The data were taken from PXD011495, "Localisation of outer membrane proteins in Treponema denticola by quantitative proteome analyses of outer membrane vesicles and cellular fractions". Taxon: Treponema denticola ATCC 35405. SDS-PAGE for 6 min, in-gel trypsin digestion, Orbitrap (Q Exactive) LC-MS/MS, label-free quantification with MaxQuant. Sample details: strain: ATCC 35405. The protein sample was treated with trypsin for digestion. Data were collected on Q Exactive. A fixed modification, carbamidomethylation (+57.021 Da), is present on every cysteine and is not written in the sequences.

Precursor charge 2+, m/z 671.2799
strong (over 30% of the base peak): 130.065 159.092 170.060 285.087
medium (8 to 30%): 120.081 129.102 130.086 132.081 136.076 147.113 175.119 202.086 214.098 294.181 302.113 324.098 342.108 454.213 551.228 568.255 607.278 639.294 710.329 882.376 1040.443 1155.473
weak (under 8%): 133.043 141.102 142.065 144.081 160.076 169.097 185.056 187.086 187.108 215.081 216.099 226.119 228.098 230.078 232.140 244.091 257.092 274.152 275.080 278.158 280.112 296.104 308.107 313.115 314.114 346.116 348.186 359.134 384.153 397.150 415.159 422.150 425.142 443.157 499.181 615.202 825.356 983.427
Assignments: 120.081: imm. F, 129.102: y1-H2O, 130.086: y1-NH3, 133.043: imm. C(cam), 147.113: y1, 159.092: imm. W, 216.099: internal GTG, 244.091: internal GDA, 275.080: internal NC, 280.112: internal CF-CO, 294.181: y2, 302.113: b2, 308.107: internal CF, 346.116: internal ANC, 359.134: b3, 422.150: internal NCF, 454.213: y3, 551.228: y4-NH3, 568.255: y4, 639.294: y5, 710.329: y6, 825.356: y7, 882.376: y8, 983.427: y9, 1040.443: y10, 1155.473: y11
ID: WDGTGDAANCFK
Probability correct: 99%
PTMs: only the fixed ones
Formula: C57H80N16O20S
Monoisotopic mass: 1340.5456 Da
Explained intensity: 53%
Bonds covered: 11 of 11
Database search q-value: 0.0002
Taxon: Treponema denticola
Neutral mass: 1340.545 Da
Stretches of unproven order: none